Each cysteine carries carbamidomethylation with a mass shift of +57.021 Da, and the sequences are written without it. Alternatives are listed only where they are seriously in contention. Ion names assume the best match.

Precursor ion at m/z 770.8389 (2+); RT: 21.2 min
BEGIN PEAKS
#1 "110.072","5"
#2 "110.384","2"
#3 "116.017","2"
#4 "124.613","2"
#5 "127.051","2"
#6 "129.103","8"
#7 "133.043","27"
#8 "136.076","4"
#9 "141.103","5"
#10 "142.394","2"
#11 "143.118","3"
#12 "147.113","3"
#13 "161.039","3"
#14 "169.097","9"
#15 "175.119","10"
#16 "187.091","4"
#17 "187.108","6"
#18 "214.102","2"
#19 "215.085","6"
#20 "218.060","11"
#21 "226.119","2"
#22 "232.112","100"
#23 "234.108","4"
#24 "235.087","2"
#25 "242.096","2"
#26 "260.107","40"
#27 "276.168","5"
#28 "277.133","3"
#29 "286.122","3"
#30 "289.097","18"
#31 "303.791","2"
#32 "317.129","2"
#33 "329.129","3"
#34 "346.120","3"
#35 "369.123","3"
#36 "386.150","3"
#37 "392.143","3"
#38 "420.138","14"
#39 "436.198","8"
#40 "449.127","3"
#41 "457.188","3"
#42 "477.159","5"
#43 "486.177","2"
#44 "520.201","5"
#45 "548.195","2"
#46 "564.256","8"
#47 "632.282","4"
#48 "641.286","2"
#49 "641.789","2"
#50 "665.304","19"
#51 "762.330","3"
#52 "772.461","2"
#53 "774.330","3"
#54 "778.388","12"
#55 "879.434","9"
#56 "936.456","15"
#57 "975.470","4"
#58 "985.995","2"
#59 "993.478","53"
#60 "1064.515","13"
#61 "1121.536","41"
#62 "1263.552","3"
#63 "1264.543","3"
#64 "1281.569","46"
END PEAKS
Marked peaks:
* 133.04 = a1
* 175.12 = y1
* 218.06 = internal-CG
* 232.11 = a2
* 242.10 = b2-18
* 260.11 = b2
* 276.17 = y2
* 289.10 = internal-QC
* 317.13 = internal-VCG
* 346.12 = internal-CGAG
* 392.14 = a3
* 420.14 = b3
* 436.20 = y3
* 477.16 = b4
* 520.20 = a5
* 548.20 = b5
* 564.26 = y4
* 632.28 = y12-18^2
* 641.29 = y12^2
* 641.79 = y12^2 13C
* 665.30 = y5
* 762.33 = parent-17^2
* 778.39 = y6
* 879.43 = y7
* 936.46 = y8
* 975.47 = y9-18
* 993.48 = y9
* 1064.52 = y10
* 1121.54 = y11
* 1263.55 = y12-18
* 1264.54 = y12-17
* 1281.57 = y12
Proposed peptide: CVCGAGGTLTQCTR
ID confidence: 99%
Elemental formula: C58H101N21O22S3
Monoisotopic mass: 1539.6592 Da
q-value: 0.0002
Precursor neutral mass: 1539.663 Da
Order not shown by the fragments: C1-V2

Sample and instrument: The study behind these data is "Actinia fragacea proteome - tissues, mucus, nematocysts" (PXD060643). Material from Actinia fragacea was analysed. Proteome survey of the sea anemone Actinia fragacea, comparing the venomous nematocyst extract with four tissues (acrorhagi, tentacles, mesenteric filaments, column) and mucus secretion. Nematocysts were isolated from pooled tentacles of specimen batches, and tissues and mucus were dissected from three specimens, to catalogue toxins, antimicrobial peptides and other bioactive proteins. Proteolysis was carried out with trypsin. Spectra were recorded on Q Exactive HF using HCD fragmentation.